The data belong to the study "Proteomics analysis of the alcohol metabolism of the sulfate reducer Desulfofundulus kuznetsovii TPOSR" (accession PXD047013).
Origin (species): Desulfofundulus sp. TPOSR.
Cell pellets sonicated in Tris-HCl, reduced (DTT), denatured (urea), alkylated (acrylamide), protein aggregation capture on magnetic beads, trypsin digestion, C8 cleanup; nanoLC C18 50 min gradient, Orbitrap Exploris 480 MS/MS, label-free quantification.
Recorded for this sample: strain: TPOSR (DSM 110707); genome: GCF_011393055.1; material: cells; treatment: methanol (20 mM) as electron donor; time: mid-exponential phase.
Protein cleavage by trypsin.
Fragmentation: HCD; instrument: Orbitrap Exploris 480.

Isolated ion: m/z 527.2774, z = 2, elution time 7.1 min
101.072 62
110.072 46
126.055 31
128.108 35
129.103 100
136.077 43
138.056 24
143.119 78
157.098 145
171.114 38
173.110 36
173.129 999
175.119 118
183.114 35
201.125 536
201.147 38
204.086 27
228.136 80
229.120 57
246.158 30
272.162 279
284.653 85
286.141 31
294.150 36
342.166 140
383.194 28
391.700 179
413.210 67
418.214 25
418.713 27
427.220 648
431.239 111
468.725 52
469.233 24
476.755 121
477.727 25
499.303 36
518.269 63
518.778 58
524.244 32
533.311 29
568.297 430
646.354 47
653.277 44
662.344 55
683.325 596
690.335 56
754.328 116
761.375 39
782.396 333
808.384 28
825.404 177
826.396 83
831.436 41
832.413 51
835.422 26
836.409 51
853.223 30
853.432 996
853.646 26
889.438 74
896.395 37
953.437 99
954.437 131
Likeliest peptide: TVAVDHNAAR - confident
Modified residues: none
Calculated mass: 1052.5363 Da
Precursor error: +3.7 ppm
Share of listed intensity explained: 73%
Bond coverage: 8 of 9
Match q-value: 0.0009
Observed mass: 1052.540 Da
Order not shown by the fragments: N7-A8
What each peak is: a2 at 173.13, y8 at 853.43, y8++ at 427.22, y6 at 683.33, b2 at 201.13, y5 at 568.30, y7 at 782.40, b3 at 272.16, y7++ at 391.70, y6++ at 342.17, y9++ at 476.76, y1 at 175.12, y4 at 431.24, y5++ at 284.65, internal VA-CO at 143.12, p-H2O++ at 518.27, y8-NH3 at 836.41, imm H at 110.07, internal VA at 171.11, b2-H2O at 183.11, internal AVD at 286.14, y2 at 246.16, y8-H2O++ M+1 at 418.71, y8-H2O at 835.42, y8-H2O++ at 418.21